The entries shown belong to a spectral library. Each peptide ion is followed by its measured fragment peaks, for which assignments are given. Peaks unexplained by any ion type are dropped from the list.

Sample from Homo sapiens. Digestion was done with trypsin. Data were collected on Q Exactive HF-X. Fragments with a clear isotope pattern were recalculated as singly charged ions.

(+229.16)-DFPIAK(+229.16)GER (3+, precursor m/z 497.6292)
102.055 6 immonium E
112.087 9 immonium R-NH3
120.081 20 immonium F
157.109 3 y1-H2O+
158.093 13 y1-NH3+
175.120 59 y1+
230.171 100 tag ion
345.198 28 b1+
361.184 4 y3+
464.272 10 a2+
486.325 3 int. AK(+229.16)G
492.267 40 b2+
589.320 5 b3+
658.881 3 b8++
702.404 5 b4+
772.448 8 y5-NH3+
999.618 21 y7+
1130.701 5 b6+
1146.687 32 y8+
1187.721 3 b7+
1490.877 74 p+
Est. probability: 0.99